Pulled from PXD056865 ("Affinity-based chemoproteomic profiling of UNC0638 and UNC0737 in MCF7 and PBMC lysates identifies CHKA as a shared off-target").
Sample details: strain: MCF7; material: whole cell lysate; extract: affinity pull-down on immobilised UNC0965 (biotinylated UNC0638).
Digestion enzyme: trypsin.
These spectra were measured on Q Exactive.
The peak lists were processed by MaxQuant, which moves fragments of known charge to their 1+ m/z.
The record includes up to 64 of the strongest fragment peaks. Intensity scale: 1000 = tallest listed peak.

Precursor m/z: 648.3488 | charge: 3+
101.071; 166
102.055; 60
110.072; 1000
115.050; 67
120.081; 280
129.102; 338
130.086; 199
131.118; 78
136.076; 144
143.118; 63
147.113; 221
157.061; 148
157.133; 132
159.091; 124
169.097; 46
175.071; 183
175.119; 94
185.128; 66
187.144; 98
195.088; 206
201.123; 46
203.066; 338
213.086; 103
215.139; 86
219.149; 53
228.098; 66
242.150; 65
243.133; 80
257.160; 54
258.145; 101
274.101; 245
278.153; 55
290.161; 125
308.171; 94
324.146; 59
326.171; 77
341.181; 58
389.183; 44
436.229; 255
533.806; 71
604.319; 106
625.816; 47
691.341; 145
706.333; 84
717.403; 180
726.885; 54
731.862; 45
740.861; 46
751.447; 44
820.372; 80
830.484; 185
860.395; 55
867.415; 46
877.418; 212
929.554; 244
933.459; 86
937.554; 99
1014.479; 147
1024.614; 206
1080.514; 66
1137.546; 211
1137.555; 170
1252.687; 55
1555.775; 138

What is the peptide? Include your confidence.
HGLQPALLVHWAECLQK
Chance of being right: 0.99

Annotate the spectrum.
- Imm-Q, 101.071
- Imm-E, 102.055
- Imm-H, 110.072
- y1-H2O, 129.102
- y1-NH3, 130.086
- y1, 147.113
- int AL-CO, 157.133
- Imm-W, 159.091
- int PA, 169.097
- int AL, 185.128
- b2, 195.088
- int LQ, 242.150
- y2-H2O, 257.160
- y2-NH3, 258.145
- b3-H2O, 290.161
- b3, 308.171
- int HW, 324.146
- b4, 436.229
- b10++, 533.806
- b6, 604.319
- y6, 691.341
- b7, 717.403
- b13++, 726.885
- b8, 830.484
- y7-NH3, 860.395
- y7, 877.418
- b9, 929.554
- y8, 1014.479
- b11, 1252.687
- b14, 1555.775